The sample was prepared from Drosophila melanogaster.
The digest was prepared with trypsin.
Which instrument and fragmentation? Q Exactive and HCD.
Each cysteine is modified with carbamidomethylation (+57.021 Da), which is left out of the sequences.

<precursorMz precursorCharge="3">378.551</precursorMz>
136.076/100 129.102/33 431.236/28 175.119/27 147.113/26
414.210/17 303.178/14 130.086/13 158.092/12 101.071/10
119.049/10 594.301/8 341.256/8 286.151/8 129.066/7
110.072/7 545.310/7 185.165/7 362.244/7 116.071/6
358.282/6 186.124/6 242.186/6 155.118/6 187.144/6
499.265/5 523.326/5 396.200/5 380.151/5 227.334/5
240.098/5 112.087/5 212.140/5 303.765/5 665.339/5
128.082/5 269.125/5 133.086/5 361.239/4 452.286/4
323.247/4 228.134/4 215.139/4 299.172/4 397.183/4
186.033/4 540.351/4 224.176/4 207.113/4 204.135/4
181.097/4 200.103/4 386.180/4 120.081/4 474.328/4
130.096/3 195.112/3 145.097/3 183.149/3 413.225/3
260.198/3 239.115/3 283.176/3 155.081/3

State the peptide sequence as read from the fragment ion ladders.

The uncharged mass of the precursor at m/z 378.551 (3+) is 1132.631 Da.

y series, C-terminal residue first, counted from water plus a proton (19.018):
y1 175.119: +156.101 = R
y2 303.178: +128.059 = Q
y3 431.236: +128.058 = Q
y4 594.301: +163.065 = Y
y5 665.339: +71.038 = A
From the last y ion up to MH+: 468.30 = an open gap

b series, read from the N-terminus, beginning at a proton (1.007):
b2 242.186: +241.179 = a gap that could be K + L/I
b3 341.256: +99.070 = V
b5 540.351: +199.095 = a gap that could be A + Q

Joining the ladders at b 341.256 and y 665.339: 128.05 = Q

These steps get as far as {241.179}VQAYQQR, leaving the gaps open.

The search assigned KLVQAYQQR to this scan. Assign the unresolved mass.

KL weighs 241.179, for the gap of 241.179.
Whole peptide: calculated 1132.635 Da, measured 1132.631.

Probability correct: 0.99
Identified fragments: 101.07 -> Imm-Q | 112.09 -> Imm-R-NH3 | 136.08 -> Imm-Y | 158.09 -> y1-NH3 | 175.12 -> y1 | 200.10 -> int(QA) | 224.18 -> b2-H2O | 228.13 -> int(VQ) | 242.19 -> b2 | 286.15 -> y2-NH3 | 299.17 -> int(VQA) | 303.18 -> y2 | 323.25 -> b3-H2O | 341.26 -> b3 | 413.23 -> y3-H2O | 414.21 -> y3-NH3 | 431.24 -> y3 | 452.29 -> b4-NH3 | 523.33 -> b5-NH3 | 540.35 -> b5 | 594.30 -> y4 | 665.34 -> y5